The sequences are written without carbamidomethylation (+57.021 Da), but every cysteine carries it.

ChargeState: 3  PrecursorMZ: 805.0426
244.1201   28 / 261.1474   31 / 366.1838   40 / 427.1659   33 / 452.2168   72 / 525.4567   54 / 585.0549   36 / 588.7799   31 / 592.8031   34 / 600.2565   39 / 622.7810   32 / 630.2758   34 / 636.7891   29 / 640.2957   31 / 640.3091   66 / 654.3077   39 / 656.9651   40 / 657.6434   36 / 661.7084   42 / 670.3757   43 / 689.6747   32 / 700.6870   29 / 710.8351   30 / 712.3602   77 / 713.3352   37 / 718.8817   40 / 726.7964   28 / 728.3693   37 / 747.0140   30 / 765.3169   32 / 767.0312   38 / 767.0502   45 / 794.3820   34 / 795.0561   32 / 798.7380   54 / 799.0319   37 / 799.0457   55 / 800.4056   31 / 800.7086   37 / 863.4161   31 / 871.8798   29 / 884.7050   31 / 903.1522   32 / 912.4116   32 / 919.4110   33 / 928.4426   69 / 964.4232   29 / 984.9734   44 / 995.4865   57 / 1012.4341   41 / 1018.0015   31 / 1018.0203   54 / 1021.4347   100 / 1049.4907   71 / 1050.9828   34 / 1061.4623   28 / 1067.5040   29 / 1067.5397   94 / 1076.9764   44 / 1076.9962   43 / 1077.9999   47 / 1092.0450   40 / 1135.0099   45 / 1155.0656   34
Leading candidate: DSLENSLHTHHEEYEFAINK
Estimated confidence: 0.60
Lower-ranked matches: none found
Measured neutral mass: 2412.106 Da
Annotated peaks:
640.2957 y10++
984.9734 y16++
1049.4907 y17++ +E
1076.9764 b18++
995.4865 y8-H2O
919.4110 y15-NH3++
799.0319 p-H2O+++

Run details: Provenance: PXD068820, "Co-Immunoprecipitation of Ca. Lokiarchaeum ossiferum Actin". Sampled organism(s): Candidatus Lokiarchaeum ossiferum. Sample conditions: material: formaldehyde-crosslinked cell lysate; treatment: anti-Lokiactin antibody pull-down; extract: immunoprecipitation, on-bead digest. Protease: trypsin. Source instrument: timsTOF HT.